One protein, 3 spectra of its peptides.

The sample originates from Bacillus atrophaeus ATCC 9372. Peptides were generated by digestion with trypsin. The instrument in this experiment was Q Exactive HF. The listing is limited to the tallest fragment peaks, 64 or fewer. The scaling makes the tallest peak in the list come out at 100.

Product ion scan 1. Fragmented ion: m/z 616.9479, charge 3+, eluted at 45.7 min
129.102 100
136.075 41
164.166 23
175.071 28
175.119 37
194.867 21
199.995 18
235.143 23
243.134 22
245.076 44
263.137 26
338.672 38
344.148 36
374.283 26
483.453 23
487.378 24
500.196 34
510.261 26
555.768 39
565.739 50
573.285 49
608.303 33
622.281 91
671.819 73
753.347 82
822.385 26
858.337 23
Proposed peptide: EDVYVLSHDDDRTER (0.99)
Interpreted peaks:
m/z 175.119: y1 +R
m/z 338.672: y5^2
m/z 565.739: y9^2
m/z 622.281: y10^2 +L
m/z 671.819: y11^2 +V
m/z 753.347: y12^2 +Y
m/z 245.076: b2 +ED
m/z 344.148: b3 +V
m/z 235.143: internal VY-28
m/z 263.137: internal VY
m/z 136.075: imm. Y

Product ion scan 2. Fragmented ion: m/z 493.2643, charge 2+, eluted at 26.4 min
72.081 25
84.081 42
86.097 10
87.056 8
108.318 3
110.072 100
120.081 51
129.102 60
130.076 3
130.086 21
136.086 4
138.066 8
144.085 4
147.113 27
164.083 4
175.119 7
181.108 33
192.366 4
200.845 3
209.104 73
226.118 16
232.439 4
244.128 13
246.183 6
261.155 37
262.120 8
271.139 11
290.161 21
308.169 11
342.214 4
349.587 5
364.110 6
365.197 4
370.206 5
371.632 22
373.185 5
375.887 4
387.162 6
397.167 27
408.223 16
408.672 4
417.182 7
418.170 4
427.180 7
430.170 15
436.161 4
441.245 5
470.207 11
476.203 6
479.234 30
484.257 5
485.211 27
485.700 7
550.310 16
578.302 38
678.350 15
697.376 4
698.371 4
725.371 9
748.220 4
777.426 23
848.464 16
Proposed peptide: HAVGNVFNK (0.99)
Interpreted peaks:
m/z 147.113: y1 +K
m/z 261.155: y2 +N
m/z 408.223: y3 +F
m/z 678.350: y6 +GNV
m/z 777.426: y7 +V
m/z 848.464: y8 +A
m/z 209.104: b2 +HA
m/z 308.169: b3 +V
m/z 365.197: b4 +G
m/z 479.234: b5 +N
m/z 578.302: b6 +V
m/z 725.371: b7 +F
m/z 129.102: y1-18
m/z 130.086: y1-17
m/z 244.128: y2-17
m/z 290.161: b3-18
m/z 181.108: a2
m/z 550.310: a6
m/z 697.376: a7
m/z 484.257: prec-18^2
m/z 262.120: internal FN
m/z 271.139: internal VGN
m/z 370.206: internal VGNV
m/z 72.081: imm. V
m/z 84.081: imm. K-17
m/z 87.056: imm. N
m/z 110.072: imm. H
m/z 120.081: imm. F

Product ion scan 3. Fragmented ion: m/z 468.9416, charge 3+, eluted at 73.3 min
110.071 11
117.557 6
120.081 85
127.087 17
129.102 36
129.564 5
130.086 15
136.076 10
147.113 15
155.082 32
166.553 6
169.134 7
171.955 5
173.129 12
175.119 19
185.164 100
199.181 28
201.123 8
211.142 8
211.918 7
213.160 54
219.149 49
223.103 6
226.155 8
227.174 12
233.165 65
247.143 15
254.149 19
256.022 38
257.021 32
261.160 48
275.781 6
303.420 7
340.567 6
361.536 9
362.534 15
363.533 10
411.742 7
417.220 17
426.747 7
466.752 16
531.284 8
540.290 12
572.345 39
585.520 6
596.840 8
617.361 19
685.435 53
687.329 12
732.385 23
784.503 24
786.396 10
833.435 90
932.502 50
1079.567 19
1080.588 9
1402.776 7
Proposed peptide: VLLFVTDNEKVK (0.99)
Interpreted peaks:
m/z 147.113: y1 +K
m/z 617.361: y5
m/z 732.385: y6 +D
m/z 833.435: y7 +T
m/z 417.220: y7^2
m/z 932.502: y8 +V
m/z 466.752: y8^2
m/z 1079.567: y9 +F
m/z 540.290: y9^2
m/z 213.160: b2 +VL
m/z 129.102: y1-18
m/z 130.086: y1-17
m/z 531.284: y9-18^2
m/z 185.164: a2
m/z 173.129: internal VT-28
m/z 199.181: internal LL-28
m/z 201.123: internal VT
m/z 219.149: internal FV-28
m/z 227.174: internal LL
m/z 233.165: internal LF-28
m/z 247.143: internal FV
m/z 261.160: internal LF
m/z 120.081: imm. F

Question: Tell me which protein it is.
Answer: Heat stress induced protein (BATR1942_01355, A0ABM5LTQ7).

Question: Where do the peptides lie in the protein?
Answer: EDVYVLSHDDDRTER (29-43), HAVGNVFNK (62-70), VLLFVTDNEKVK (101-112).

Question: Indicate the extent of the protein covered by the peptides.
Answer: Sequence coverage: 36/115 residues, 31%.